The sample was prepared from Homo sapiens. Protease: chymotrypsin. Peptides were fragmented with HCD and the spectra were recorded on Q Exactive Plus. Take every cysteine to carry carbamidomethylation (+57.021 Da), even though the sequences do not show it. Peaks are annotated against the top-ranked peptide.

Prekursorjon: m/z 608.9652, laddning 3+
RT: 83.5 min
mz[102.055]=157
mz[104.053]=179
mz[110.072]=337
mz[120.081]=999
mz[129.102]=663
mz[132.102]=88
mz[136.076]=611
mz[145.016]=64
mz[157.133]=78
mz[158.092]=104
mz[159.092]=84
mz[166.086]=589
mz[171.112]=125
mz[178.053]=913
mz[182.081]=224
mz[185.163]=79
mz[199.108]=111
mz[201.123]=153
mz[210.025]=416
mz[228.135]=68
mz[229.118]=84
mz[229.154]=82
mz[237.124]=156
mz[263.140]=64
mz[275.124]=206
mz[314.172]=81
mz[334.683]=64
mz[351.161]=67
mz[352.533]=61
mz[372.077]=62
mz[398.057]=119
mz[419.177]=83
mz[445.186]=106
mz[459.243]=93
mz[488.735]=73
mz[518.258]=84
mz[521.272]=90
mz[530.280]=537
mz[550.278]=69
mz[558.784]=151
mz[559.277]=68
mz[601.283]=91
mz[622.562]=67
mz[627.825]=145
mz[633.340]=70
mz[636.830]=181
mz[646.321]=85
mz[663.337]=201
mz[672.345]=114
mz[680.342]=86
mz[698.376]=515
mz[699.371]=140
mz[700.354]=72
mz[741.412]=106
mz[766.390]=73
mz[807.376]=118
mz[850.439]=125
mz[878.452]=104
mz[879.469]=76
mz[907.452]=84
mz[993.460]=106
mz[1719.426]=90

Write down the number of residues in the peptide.
The peptide has 18 residues.

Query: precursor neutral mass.
Applying (m/z − 1.00728) × 3 yields 1823.874 Da.

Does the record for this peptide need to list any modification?
None.

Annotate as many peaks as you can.
- 166.086: y1
- 237.124: y2
- 351.161: y3
- 275.124: b2
- 459.243: b4
- 530.280: b5
- 314.172: b6²⁺
- 698.376: b7
- 558.784: b11²⁺
- 636.830: b13²⁺
- 672.345: b14²⁺
- 878.452: b9-H2O
- 521.272: b10-H2O²⁺
- 627.825: b13-H2O²⁺
- 663.337: b14-H2O²⁺
- 171.112: int(PT-CO)
- 199.108: int(PT)
- 228.135: int(VGA)
- 518.258: int(PTYGV)
- 104.053: imm M
- 110.072: imm H
- 120.081: imm F
- 136.076: imm Y

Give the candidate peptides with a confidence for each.
  HHALAPAPTYGVGAMNAF: firm, 99%

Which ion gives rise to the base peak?
m/z 120.081 is assigned as imm F, that is, the immonium ion of phenylalanine.

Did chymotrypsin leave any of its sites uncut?
2 missed: after L4 and Y10.

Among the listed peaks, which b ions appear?
b2, b4, b5, b6, b7, b11, b13 and b14.